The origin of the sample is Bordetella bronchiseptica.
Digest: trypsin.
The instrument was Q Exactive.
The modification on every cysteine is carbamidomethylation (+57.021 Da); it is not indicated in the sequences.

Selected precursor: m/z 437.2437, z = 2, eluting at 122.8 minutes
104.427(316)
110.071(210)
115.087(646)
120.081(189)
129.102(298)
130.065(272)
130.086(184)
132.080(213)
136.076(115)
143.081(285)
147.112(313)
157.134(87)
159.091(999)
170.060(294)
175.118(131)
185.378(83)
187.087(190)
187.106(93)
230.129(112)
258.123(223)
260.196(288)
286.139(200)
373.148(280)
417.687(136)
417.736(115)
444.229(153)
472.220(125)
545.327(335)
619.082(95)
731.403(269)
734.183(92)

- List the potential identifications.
  AAWADVIK
How sure: near certain

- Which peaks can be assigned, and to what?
  115.087 a_2 | 129.102 y_1-H2O | 130.086 y_1-NH3 | 143.081 b_2 | 147.112 y_1 | 159.091 Imm-W | 230.129 internal AW-CO | 258.123 internal AW | 260.196 y_2 | 286.139 internal ADV | 373.148 internal WAD | 472.220 internal WADV | 545.327 y_5 | 731.403 y_6

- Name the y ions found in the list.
  y1, y2, y5 and y6.

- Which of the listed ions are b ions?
  b2.

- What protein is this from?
  Tripartite tricarboxylate transporter family receptor (L490_5090, A0ABR4RIC6), residues 307 to 314.

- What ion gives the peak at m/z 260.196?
  m/z 260.196 represents y_2, namely the last 2 residues (IK), charge 1+.